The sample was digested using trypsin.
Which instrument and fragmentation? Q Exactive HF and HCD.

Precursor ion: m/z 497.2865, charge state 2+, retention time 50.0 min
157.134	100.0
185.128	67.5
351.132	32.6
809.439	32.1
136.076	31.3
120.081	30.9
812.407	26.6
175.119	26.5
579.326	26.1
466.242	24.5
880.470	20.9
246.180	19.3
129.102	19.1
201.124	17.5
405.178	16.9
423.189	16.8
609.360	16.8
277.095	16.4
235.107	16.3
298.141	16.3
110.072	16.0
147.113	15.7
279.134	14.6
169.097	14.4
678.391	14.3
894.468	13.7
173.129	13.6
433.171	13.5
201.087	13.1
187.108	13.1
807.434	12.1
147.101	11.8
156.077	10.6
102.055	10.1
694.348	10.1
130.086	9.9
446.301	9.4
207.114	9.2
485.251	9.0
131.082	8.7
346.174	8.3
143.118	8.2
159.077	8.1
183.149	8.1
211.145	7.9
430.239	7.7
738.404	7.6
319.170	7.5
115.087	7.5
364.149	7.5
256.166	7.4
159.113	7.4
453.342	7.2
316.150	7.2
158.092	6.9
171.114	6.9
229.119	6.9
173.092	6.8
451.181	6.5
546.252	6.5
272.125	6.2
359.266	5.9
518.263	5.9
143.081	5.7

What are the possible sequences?
LAAEYSIVK (very strong, 99%)

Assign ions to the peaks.
147.113 -> y1; 246.180 -> y2; 359.266 -> y3; 446.301 -> y4; 609.360 -> y5; 738.404 -> y6; 809.439 -> y7; 880.470 -> y8; 185.128 -> b2; 256.166 -> b3; 129.102 -> y1-H2O; 130.086 -> y1-NH3; 157.134 -> a2; 272.125 -> int AAE; 364.149 -> int AEY; 451.181 -> int AEYS; 102.055 -> Imm-E; 136.076 -> Imm-Y

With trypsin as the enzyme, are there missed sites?
Zero missed sites.

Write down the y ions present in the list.
y1, y2, y3, y4, y5, y6, y7 and y8.

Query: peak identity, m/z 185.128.
Peak m/z 185.128 -> b2: the first 2 residues (LA), charge 1+.

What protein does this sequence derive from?
Pherophorin domain-containing protein (CHLRE_06g258800v5, A0A2K3DMI5), residues 255 to 263; it is shared, with other genes numbering 1.